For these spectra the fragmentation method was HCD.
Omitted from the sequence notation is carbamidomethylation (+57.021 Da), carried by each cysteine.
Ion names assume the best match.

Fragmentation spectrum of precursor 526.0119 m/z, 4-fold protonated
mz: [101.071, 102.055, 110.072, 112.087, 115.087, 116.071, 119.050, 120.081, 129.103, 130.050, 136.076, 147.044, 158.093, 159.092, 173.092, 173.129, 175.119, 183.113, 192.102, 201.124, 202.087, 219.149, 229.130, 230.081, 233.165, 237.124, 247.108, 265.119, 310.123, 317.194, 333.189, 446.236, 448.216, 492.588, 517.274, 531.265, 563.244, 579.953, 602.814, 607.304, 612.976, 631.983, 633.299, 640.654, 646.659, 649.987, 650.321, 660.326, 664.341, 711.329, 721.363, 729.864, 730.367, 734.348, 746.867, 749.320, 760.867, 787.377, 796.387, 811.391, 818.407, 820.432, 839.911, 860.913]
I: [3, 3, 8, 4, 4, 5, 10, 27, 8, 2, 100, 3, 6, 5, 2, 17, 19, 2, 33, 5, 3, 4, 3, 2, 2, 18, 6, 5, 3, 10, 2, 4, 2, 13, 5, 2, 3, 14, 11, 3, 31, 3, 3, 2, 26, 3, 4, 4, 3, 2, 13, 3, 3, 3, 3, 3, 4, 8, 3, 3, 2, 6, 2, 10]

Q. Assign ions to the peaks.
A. 175.12: y1; 317.19: y3; 446.24: y4; 517.27: y5; 664.34: y6; 721.36: y7; 820.43: y8; 602.81: y11^2; 660.33: y12^2; 492.59: y13^3; 579.95: y15^3; 612.98: y16^3; 646.66: y17^3; 265.12: b2; 158.09: y1-NH3; 229.13: y2-NH3; 729.86: y13-NH3^2; 787.38: y14-NH3^2; 860.91: y15-NH3^2; 247.11: b2-H2O; 237.12: a2; 173.13: internal-TV-CO; 183.11: internal-TV-H2O; 201.12: internal-TV; 102.06: immonium E; 112.09: immonium R-NH3; 120.08: immonium F; 136.08: immonium Y; 730.37: y13-NH3^2+i

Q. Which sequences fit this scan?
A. YTVFDRDNNRVGFAEAAR [0.99]

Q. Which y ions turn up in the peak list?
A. y1, y3, y4, y5, y6, y7, y8, y11, y12, y13, y15, y16 and y17.

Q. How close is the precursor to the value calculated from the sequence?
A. The theoretical value, m/z 526.0107, yields a relative error of +2.3 ppm.

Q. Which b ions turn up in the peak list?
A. b2.

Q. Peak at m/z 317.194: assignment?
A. m/z 317.194, ion y3, the last 3 residues (AAR), charge 1+.